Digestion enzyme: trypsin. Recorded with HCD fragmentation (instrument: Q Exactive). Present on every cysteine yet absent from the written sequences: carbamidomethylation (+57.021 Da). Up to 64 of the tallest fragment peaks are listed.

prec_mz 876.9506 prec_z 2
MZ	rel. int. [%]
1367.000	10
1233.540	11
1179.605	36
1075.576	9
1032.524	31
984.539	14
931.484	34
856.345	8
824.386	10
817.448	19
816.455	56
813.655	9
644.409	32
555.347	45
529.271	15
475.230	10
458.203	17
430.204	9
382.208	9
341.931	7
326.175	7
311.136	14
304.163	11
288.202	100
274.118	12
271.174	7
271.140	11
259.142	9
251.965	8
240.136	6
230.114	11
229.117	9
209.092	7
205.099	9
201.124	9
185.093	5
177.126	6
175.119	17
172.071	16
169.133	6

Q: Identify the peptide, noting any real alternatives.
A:
  GNVGFVFTN[Deamidated]GDLKDIR	98%

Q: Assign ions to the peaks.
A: 175.119 (y1), 288.202 (y2), 644.409 (y5), 816.455 (y7), 931.484 (y8), 1032.524 (y9), 1179.605 (y10), 172.071 (b2), 271.140 (b3), 475.230 (b5), 271.174 (y2-17), 311.136 (b4-17), 458.203 (b5-17), 201.124 (int. DL-28), 205.099 (int. GF), 229.117 (int. DL), 304.163 (int. VGF)

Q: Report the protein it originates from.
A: 60S acidic ribosomal protein P0 (MMYC01_207371, A0A175VXJ7), residues 82 to 97.

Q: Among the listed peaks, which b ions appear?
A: b2, b3 and b5.

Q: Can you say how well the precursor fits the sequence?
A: +1.4 ppm, based on a calculated m/z of 876.9494.

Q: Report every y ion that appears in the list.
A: y1, y2, y5, y7, y8, y9 and y10.